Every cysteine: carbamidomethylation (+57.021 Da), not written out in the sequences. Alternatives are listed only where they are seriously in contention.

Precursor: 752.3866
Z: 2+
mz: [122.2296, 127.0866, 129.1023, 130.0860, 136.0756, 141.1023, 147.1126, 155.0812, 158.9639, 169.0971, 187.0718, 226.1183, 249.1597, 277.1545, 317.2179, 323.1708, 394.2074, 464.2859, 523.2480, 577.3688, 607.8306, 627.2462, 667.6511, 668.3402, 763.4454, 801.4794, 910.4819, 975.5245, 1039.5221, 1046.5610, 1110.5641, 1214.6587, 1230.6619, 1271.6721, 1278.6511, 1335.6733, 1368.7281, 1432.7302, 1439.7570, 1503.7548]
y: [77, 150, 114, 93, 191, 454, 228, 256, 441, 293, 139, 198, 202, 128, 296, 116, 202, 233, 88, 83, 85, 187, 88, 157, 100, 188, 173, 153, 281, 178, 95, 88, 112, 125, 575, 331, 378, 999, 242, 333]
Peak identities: 147.1126 (y1 +K), 317.2179 (y3 +GL), 464.2859 (y4 +F), 577.3688 (y5 +I), 763.4454 (y6 +W), 910.4819 (y7 +M[Oxidation]), 1039.5221 (y8 +E), 1110.5641 (y9 +A), 1278.6511 (y11 +PA), 1335.6733 (y12 +G), 668.3402 (y12^2+), 1432.7302 (y13 +P), 169.0971 (b2 +AP), 226.1183 (b3 +G), 323.1708 (b4 +P), 394.2074 (b5 +A), 129.1023 (y1-H2O), 130.0860 (y1-NH3), 975.5245 (y8-CH4SO), 1046.5610 (y9-CH4SO), 1214.6587 (y11-CH4SO), 1271.6721 (y12-CH4SO), 1368.7281 (y13-CH4SO), 141.1023 (a2), 1503.7548 (precursor), 127.0866 (internal PG-CO), 155.0812 (internal PG), 523.2480 (internal PGPAAE)
Leading candidate: APGPAAEM[Oxidation]WIFGLK (0.99)
Mods: oxidation on M8 | Chemical formula: C71H106N16O18S | Error: -0.3 ppm | Explained intensity: 76% | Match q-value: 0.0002 | Organism: Nitrososphaera viennensis | Precursor neutral mass: 1502.759 Da | Residues the ladder does not order: G12-L13

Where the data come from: The sample analysed here came from Nitrososphaera viennensis EN76. The enzyme used for digestion was trypsin. These spectra were measured on Q Exactive HF. Charge deconvolution was applied to those fragments whose charge was readable.